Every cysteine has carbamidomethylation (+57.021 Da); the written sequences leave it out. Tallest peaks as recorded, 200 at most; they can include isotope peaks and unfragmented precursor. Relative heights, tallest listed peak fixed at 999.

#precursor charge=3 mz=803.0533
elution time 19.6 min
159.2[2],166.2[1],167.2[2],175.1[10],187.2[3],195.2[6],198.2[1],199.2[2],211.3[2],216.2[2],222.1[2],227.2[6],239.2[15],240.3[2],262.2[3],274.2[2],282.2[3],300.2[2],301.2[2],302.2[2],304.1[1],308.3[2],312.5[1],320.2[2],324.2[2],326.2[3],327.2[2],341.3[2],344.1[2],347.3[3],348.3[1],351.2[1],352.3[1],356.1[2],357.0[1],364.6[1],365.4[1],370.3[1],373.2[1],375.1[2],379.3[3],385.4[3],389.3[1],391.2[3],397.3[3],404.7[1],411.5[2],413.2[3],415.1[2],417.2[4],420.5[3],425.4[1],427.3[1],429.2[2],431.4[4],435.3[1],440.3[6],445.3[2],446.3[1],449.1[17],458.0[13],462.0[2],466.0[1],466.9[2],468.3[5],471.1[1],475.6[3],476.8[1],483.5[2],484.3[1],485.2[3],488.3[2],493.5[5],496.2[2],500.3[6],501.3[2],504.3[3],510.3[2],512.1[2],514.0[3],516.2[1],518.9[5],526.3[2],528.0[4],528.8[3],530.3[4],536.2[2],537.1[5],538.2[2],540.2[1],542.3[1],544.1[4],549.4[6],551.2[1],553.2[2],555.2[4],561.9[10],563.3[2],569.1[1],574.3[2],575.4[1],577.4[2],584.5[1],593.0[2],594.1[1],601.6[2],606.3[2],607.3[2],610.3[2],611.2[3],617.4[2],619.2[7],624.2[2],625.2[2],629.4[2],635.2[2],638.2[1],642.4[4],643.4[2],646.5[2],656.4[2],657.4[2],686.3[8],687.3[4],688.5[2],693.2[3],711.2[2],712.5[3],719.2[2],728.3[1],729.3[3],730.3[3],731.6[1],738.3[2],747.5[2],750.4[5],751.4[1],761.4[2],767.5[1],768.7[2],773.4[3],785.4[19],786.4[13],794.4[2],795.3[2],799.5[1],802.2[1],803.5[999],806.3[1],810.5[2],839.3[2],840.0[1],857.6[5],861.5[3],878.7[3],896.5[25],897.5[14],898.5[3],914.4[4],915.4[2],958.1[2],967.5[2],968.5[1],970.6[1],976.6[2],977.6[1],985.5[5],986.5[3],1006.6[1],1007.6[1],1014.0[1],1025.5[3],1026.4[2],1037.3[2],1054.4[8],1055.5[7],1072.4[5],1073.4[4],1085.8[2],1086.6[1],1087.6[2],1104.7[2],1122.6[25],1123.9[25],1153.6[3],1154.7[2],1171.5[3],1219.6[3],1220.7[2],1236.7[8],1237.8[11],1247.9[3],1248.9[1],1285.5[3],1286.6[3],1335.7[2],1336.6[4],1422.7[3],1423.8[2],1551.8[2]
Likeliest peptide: THSAASSSQGASVNPEPLHSSLDK, probability 99%
Chemical formula: C99H159N31O39; Mass error: -1.3 ppm; Explained intensity: 14%; Backbone bonds with an ion: 17 of 23; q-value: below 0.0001; Protein match: Hamartin (TSC1, Q92574); Protein's organism: Homo sapiens; Residues whose order the peaks leave open: T1-H2, Q9-G10, S20-L22, D23-K24
Marked peaks:
- 1122.6: y10
- 896.5: y8
- 449.1: y8(2+)
- 239.2: b2
- 897.5: y8+i
- 458.0: b10(2+)
- 561.9: y10(2+)
- 1236.7: y11
- 686.3: y6
- 549.4: y5
- 468.3: b5
- 493.5: b11(2+)
- 985.5: b11
- 1072.4: b12
- 528.0: b12-H2O(2+)
- 914.4: b10
- 687.3: y6+i
- 642.4: b7
- 1073.4: b12+i
- 326.2: b3
- 986.5: b11+i
- 861.5: b18(2+)
- 262.2: y2
- 1285.5: b14
- 1025.5: y9
- 397.3: b4
- 1171.5: b13
- 1422.7: y13
- 1423.8: y13+i
- 915.4: b10+i
- 199.2: b4(2+)
- 1026.4: y9+i
- 967.5: b11-H2O
- 1104.7: y10-H2O
- 1335.7: y12
- 445.3: y4-NH3
- 643.4: b7+i
- 211.3: a2
- 799.5: y7
- 840.0: y16(2+)
- 968.5: b11-H2O+i
- 970.6: y19(2+)

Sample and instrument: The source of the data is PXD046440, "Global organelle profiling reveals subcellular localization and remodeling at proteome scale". The study's record names Homo sapiens and Human coronavirus OC43. The study maps the subcellular location of human proteins by immuno-capture of organelles and subcellular structures from HEK293 cells carrying CRISPR-introduced endogenous tags, followed by mass spectrometry. It also profiles how protein localization changes after infection with coronavirus OC43. A centrifugation-based nuclear/organelle/cytosol fractionation complements the immunoprecipitations. Sample conditions: strain: HEK293; material: cells. For digestion, trypsin was used. Fragmentation was carried out by HCD, with Orbitrap Fusion Lumos as the instrument. Low-resolution MS/MS; allow 0.5 m/z on fragment masses.